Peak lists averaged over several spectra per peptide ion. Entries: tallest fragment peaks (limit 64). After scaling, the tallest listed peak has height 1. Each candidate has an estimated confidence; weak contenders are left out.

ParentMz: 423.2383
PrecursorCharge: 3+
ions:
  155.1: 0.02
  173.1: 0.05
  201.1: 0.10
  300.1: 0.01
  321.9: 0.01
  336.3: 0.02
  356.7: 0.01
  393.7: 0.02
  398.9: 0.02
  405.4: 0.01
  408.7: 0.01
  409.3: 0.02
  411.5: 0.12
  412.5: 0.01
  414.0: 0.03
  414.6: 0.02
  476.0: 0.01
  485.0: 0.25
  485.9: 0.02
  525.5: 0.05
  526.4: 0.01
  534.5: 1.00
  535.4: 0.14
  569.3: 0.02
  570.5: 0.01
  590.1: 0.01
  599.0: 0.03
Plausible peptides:
1. AEVGDKVSVHVK 99%
Modifications: none
Calculated mass: 1266.6932 Da
Protein match: Ceruloplasmin (Cp, P13635)
Protein positions: 99-110
Organism: Rattus norvegicus
Stretches of unproven order: G4-D5, K6-V7, S8-K12
Ion assignments:
a2	173.1
b2	201.1
y7²⁺	398.9
y9²⁺	485.0
y10-H2O²⁺	525.5
y10²⁺	534.5
y5	569.3
y11²⁺	599.0

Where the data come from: Sample from Rattus norvegicus. How were the ions fragmented? By CID. Low-resolution MS/MS; allow 0.5 m/z on fragment masses.